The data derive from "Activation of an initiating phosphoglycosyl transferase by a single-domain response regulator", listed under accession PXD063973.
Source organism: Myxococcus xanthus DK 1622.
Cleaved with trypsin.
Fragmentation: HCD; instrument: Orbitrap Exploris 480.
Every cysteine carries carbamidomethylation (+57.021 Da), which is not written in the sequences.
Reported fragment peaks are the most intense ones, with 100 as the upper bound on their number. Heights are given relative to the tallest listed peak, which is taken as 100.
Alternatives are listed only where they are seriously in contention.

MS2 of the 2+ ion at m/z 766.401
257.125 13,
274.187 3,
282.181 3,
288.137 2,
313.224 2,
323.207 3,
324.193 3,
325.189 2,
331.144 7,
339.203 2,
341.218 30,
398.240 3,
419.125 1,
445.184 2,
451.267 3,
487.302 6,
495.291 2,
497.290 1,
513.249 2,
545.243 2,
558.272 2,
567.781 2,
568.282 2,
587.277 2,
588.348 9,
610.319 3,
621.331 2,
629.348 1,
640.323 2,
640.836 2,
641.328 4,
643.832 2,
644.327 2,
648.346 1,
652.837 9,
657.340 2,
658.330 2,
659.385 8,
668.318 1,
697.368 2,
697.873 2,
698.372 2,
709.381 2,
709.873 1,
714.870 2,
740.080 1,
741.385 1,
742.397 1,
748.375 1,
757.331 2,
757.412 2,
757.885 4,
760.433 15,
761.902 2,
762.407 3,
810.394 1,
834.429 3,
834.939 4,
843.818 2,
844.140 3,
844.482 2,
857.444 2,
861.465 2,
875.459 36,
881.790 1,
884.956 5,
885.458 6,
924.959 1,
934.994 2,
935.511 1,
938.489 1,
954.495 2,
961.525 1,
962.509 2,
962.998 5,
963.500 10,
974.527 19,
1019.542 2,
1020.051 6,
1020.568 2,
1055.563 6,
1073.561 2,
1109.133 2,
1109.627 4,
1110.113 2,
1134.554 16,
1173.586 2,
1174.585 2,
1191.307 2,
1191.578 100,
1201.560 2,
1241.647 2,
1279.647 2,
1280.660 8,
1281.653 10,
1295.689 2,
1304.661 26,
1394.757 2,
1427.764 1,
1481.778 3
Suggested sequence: NLIGCVDTATGGVVR
Certainty: firm, 99%
Other contenders: -
Theoretical neutral mass: 1530.7824 Da; Cleavages seen: 11 of 14; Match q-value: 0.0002; Taxon: Myxococcus xanthus; Peptide ends: one end was not made by the enzyme; Residues whose order the peaks leave open: G11-V13, V14-R15
Identified fragments: 274.187 (y2); 487.302 (y5); 588.348 (y6); 659.385 (y7); 760.433 (y8); 875.459 (y9); 974.527 (y10); 1134.554 (y11); 567.781 (y11^2+); 1191.578 (y12); 1304.661 (y13); 652.837 (y13^2+); 709.381 (y14^2+); 341.218 (b3); 398.240 (b4); 558.272 (b5); 657.340 (b6); 857.444 (y9-H2O); 643.832 (y13-H2O^2+); 644.327 (y13-NH3^2+); 323.207 (b3-H2O); 324.193 (b3-NH3); 313.224 (a3); 629.348 (a6); 757.885 (prec-NH3^2+); 331.144 (IGC internal); 568.282 (y11^2+ 13C)